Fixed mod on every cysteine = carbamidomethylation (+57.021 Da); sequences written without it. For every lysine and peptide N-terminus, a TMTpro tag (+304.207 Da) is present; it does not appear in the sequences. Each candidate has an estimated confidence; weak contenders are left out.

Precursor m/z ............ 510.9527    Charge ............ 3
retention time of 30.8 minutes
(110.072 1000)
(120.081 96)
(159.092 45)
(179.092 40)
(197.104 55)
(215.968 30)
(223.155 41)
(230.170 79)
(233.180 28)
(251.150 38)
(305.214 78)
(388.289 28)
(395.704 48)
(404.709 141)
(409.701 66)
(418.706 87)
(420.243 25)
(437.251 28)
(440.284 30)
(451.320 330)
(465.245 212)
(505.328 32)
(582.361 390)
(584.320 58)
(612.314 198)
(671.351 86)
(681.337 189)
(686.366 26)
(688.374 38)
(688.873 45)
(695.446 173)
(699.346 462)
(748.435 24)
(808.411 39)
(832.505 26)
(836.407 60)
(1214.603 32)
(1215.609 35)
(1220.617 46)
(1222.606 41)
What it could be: {"CFSHLMK": "99%"}
PTMs: only the fixed ones; Chemical formula: C56[13C]14H113N13[15N]4O16S2; Theoretical neutral mass: 1529.8344 Da; Error: +1.2 ppm; Share of listed intensity explained: 81%; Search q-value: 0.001; Neutral mass: 1529.836 Da
What each peak is:
* 110.072 = Imm-H
* 699.346 = b_3
* 582.361 = y_2
* 451.320 = y_1
* 465.245 = b_1
* 612.314 = b_2
* 681.337 = b_3-H2O
* 695.446 = y_3
* 120.081 = Imm-F
* 418.706 = b_4²⁺
* 671.351 = a_3
* 305.214 = cleaved tag
* 409.701 = b_4-H2O²⁺
* 836.407 = b_4
* 584.320 = a_2
* 223.155 = internal-HL-CO
* 808.411 = a_4
* 251.150 = internal-HL
* 437.251 = a_1
* 832.505 = y_4

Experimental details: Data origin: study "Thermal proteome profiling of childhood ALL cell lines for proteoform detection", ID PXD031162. Derived from Homo sapiens. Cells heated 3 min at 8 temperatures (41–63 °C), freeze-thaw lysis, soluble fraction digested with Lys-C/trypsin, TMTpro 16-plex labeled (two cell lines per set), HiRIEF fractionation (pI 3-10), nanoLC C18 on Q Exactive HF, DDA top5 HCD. Proteolysis: trypsin. Recorded with HCD fragmentation (instrument: Q Exactive HF).